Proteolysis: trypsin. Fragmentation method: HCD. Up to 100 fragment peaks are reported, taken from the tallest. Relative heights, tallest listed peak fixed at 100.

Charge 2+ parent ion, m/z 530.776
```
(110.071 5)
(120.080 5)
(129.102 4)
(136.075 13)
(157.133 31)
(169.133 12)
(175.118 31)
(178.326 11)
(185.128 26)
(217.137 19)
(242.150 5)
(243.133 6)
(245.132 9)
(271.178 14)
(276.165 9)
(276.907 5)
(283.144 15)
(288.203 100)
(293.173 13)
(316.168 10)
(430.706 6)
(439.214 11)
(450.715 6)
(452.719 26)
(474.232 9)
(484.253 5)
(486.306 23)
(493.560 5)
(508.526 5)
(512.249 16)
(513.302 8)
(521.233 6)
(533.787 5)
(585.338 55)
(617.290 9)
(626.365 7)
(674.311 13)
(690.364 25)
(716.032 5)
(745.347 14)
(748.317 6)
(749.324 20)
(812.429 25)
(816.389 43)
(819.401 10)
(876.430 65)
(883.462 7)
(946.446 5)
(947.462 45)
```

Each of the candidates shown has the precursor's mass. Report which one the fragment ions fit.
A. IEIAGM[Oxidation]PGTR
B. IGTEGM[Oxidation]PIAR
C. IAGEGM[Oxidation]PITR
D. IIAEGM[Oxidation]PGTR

The answer is C. Count the b and y ions that match: 5 for A, 3 for B, 10 for C and 4 for D.

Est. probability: 0.99
Peak identities: [(876.430, "y8"), (947.462, "y9"), (175.118, "y1"), (157.133, "a2"), (185.128, "b2"), (690.364, "y6"), (812.429, "y8-CH4SO"), (486.306, "y4"), (819.401, "y7"), (474.232, "y9 2+"), (276.165, "y2"), (883.462, "y9-CH4SO"), (626.365, "y6-CH4SO"), (242.150, "b3")]